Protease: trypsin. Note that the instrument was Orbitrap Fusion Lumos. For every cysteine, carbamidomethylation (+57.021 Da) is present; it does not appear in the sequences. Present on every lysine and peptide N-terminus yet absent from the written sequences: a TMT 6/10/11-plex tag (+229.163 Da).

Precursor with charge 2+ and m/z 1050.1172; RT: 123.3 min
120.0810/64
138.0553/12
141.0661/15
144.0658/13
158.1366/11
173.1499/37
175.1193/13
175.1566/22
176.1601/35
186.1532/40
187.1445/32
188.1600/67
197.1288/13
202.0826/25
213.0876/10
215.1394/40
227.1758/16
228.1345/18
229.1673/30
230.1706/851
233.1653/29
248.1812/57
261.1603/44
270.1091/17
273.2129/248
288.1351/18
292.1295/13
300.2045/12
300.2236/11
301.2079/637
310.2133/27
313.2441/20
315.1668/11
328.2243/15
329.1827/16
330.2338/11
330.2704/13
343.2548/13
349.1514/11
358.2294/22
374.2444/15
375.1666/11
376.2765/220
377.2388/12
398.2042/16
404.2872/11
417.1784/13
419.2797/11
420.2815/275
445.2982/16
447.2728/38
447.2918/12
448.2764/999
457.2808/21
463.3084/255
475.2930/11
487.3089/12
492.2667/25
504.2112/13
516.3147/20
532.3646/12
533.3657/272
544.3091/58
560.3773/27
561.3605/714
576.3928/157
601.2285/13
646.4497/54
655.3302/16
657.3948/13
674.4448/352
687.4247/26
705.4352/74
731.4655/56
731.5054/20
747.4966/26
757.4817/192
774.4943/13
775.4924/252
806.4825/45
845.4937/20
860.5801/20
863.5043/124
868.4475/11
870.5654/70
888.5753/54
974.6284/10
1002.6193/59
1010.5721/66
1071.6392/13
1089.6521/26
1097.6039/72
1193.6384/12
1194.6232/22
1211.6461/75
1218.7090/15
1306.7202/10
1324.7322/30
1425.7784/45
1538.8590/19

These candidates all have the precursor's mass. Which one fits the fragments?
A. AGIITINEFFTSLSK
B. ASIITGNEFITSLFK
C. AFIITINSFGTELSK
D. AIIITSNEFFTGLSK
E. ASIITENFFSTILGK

C

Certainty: 0.99
Marked peaks:
immonium F: 120.08
IT-CO internal: 187.14
IT-H2O internal: 197.13
NS internal: 202.08
IT internal: 215.14
II internal: 227.18
IN internal: 228.13
cleaved tag: 230.17
FI-CO internal: 233.17
FI internal: 261.16
a1: 273.21
SFG internal: 292.13
b1: 301.21
IIT-H2O internal: 310.21
INS internal: 315.17
IIT internal: 328.22
TIN internal: 329.18
NSF internal: 349.15
FII internal: 374.24
y1: 376.28
a2: 420.28
y2-H2O: 445.30
b2: 448.28
y2: 463.31
FIIT internal: 475.29
a3: 533.37
b3: 561.36
y3: 576.39
a4: 646.45
b4: 674.44
y4-H2O: 687.42
y4: 705.44
a5: 747.50
b5-H2O: 757.48
b5: 775.49
y5: 806.48
y6-H2O: 845.49
a6: 860.58
y6: 863.50
b6-H2O: 870.57
b6: 888.58
a7: 974.63
b7: 1002.62
y7: 1010.57
b8-H2O: 1071.64
b8: 1089.65
y8: 1097.60
y9-H2O: 1193.64
y9-NH3: 1194.62
y9: 1211.65
b9-H2O: 1218.71
y10-H2O: 1306.72
y10: 1324.73
y11: 1425.78
y12: 1538.86